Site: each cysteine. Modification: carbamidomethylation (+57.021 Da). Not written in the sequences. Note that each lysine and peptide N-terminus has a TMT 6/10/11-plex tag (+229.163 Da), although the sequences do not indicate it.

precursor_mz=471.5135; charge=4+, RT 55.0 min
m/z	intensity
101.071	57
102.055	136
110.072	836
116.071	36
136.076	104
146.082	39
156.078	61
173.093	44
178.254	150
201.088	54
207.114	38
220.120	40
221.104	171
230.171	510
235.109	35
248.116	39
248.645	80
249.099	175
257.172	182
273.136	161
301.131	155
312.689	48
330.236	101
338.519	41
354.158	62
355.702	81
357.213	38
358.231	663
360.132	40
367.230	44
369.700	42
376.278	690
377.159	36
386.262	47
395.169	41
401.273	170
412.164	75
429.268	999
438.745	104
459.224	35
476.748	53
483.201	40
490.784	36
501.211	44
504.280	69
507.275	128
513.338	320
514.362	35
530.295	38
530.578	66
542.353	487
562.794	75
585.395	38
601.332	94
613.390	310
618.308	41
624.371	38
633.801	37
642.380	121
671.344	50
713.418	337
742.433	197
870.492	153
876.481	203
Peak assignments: 101.071 is immonium Q; 102.055 is immonium E; 110.072 is immonium H; 136.076 is immonium Y; 173.093 is internal AE-CO; 201.088 is internal AE; 207.114 is internal YA-CO; 230.171 is tag ion; 235.109 is internal YA; 257.172 is y2^2; 273.136 is internal HY-CO; 301.131 is internal HY; 312.689 is y3-H2O^2; 330.236 is a1; 338.519 is y6^3; 357.213 is y4^2; 358.231 is b1; 376.278 is y1; 377.159 is internal EQH-H2O; 395.169 is internal EQH; 401.273 is a2; 429.268 is b2; 438.745 is y5^2; 501.211 is internal HYAE; 504.280 is b7^2; 507.275 is y6^2; 513.338 is y2; 514.362 is a3; 542.353 is b3; 562.794 is y7-NH3^2; 585.395 is a4; 613.390 is b4; 624.371 is y3-H2O; 642.380 is y3; 671.344 is y9^2; 713.418 is y4; 742.433 is b5; 870.492 is b6; 876.481 is y5
Candidate: QALAEQHYAEHK (prob. 99%)
Molecular formula: C78[13C]8H133N21[15N]2O24
Mass error: +7.7 ppm
Cleavages seen: 11 of 11
Protein: Nucleoside diphosphate kinase (ndk, B8FZD1)
Taxon: Desulfitobacterium hafniense
Neutral mass: 1882.025 Da
Cleavage: one end was not made by the enzyme
Stretches of unproven order: none

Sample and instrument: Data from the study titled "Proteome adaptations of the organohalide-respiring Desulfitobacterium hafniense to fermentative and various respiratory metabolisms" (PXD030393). The material is from Desulfitobacterium hafniense DCB-2. Conditions of this sample: strain: DCB-2; material: cells; extract: OFF-Gel peptide fraction; fraction: 08. Protein digestion was performed with trypsin. Run on Orbitrap Fusion Lumos, fragmented with HCD.